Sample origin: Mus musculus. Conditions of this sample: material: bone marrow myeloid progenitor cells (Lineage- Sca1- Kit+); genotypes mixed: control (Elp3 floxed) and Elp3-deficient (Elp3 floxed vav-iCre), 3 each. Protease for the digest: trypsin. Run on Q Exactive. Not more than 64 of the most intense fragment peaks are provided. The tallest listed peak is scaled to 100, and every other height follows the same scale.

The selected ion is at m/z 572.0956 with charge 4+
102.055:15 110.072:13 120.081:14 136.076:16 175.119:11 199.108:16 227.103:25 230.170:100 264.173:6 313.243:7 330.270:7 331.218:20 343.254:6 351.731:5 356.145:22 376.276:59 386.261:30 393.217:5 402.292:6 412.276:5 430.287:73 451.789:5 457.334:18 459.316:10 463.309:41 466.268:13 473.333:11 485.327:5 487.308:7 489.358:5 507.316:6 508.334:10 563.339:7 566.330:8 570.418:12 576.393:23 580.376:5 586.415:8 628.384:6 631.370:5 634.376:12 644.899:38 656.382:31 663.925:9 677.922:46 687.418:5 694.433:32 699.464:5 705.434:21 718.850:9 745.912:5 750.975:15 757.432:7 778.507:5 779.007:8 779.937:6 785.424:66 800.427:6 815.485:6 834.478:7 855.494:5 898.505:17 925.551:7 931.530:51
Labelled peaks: y1 +K(tmt) (376.276); y2 +S (463.309); y3 +L (576.393); y4 +E (705.434); y5 +E (834.478); y6 +P (931.530); y6++ (466.268); y7++ +K(tmt) (644.899); y8++ +V (694.433); y9++ +L (750.975); b1 +(tmt)-T (331.218); b2 +V (430.287); b4 +PE (656.382); b5 +E (785.424); b6 +L (898.505); b8++ +VK(tmt) (677.922); b11++ +PEE (855.494); y4-H2O (687.418); b2-H2O (412.276); a2 (402.292); a4 (628.384); a5 (757.432); PE-CO internal (199.108); PE internal (227.103); PEE internal (356.145); VK(tmt) internal (457.334); LVK(tmt) internal (570.418); ELVK(tmt) internal (699.464); PEELVK(tmt) internal (925.551); imm. E (102.055); intact tag (230.170)
Top candidate: (tmt)-TVPEELVK(tmt)PEELSK(tmt)
How sure: 99%
Other candidates: n/a
Molecular formula: C95[13C]12H180N19[15N]3O31
Explained intensity: 75%
Cleavages seen: 12 of 13
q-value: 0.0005
Source protein: Pre-mRNA-processing factor 19 (Prpf19, Q99KP6)
Location: 193-206